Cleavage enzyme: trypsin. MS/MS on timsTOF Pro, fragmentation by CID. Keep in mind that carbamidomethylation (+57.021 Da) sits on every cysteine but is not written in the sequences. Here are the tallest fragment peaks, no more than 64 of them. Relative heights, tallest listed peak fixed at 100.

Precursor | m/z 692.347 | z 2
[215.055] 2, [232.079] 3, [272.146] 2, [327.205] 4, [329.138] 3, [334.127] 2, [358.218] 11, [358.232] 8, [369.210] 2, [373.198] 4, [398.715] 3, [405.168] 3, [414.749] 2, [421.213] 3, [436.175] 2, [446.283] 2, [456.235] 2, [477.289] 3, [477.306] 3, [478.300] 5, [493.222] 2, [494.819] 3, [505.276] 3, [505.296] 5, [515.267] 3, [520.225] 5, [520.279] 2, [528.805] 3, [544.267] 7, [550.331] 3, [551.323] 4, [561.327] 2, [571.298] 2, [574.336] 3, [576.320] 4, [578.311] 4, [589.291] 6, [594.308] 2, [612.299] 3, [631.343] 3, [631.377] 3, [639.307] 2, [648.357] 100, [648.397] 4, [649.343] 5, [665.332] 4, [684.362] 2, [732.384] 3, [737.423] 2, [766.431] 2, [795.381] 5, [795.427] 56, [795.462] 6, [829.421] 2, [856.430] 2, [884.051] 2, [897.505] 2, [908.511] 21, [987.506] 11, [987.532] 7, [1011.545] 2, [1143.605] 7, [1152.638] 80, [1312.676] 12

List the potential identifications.
ACPFLFPFQTR
Match confidence: high, 99%

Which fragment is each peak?
648.357 [y5] | 795.427 [y6 +F] | 908.511 [y7 +L] | 1152.638 [y9 +PF] | 1312.676 [y10 +C] | 232.079 [b2 +AC] | 329.138 [b3 +P] | 589.291 [b5 +FL] | 358.218 [internal PFL] | 405.168 [internal CPF]

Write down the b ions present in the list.
b2, b3 and b5.

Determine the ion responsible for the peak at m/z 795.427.
m/z 795.427 = y6; the last 6 residues (FPFQTR), charge 1+.